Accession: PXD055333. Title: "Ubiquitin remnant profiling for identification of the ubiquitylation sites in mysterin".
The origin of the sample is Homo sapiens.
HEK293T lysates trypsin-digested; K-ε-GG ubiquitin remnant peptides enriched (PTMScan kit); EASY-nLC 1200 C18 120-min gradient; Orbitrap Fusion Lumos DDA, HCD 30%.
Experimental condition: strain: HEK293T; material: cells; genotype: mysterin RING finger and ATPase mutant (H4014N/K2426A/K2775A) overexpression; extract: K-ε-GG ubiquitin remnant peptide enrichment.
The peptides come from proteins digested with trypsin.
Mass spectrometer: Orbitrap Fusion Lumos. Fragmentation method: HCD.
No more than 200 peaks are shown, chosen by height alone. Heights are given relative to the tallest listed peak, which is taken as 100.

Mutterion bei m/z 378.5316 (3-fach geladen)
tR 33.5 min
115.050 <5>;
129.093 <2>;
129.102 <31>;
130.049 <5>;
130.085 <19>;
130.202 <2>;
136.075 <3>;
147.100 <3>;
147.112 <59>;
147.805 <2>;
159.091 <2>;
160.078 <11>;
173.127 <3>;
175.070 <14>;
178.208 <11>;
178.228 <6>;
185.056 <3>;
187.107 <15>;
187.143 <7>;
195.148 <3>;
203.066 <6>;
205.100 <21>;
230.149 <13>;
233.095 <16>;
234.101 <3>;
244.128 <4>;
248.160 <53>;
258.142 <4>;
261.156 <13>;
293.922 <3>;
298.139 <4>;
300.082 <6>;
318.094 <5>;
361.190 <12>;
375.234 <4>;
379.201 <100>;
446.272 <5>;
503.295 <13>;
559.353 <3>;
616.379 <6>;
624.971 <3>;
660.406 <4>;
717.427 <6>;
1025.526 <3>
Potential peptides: {"DSDVTLK[GG]NK": 0.99}
Chemical formula: C46H80N14O19 | Precursor mass error: +0.5 ppm | Cleavages seen: 7 of 8 | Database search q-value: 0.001 | Protein match: Histone-lysine N-methyltransferase EHMT1 (EHMT1, Q9H9B1) | Species: Homo sapiens | Precursor neutral mass: 1132.573 Da | Order taken from the database: D1-S2
Matched peaks:
ion	m/z
y1-H2O+	129.102
y1-NH3+	130.085
y1+	147.112
a2+	175.070
b2-H2O+	185.056
b2+	203.066
y2-NH3+	244.128
y2+	261.156
b3-H2O+	300.082
b3+	318.094
y3+	503.295
y4+	616.379
y5+	717.427